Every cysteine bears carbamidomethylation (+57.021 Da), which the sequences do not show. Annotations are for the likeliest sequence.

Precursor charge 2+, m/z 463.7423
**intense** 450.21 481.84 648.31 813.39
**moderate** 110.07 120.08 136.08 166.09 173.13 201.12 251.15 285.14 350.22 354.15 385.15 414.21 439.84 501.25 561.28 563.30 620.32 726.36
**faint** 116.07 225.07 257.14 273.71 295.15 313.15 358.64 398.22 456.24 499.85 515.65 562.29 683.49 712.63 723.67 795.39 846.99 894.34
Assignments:
166.09 → y(1)
313.15 → y(2)
450.21 → y(3)
563.30 → y(4)
726.36 → y(5)
813.39 → y(6)
201.12 → b(2)
795.39 → y(6)-H2O
173.13 → a(2)
251.15 → int. LH
257.14 → int. HF-CO
285.14 → int. HF
398.22 → int. LHF
414.21 → int. YLH
501.25 → int. SYLH
561.28 → int. YLHF
110.07 → immonium H
120.08 → immonium F
136.08 → immonium Y
Matches:
- ISYLHFF [0.99]
PTMs: none; Formula: C48H63N9O10; Observed mass: 925.470 Da; Order not shown by the fragments: none

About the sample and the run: Experimental condition: run type: standard. Fragmentation was done with HCD. No biological sample was used; the peptides were synthesised.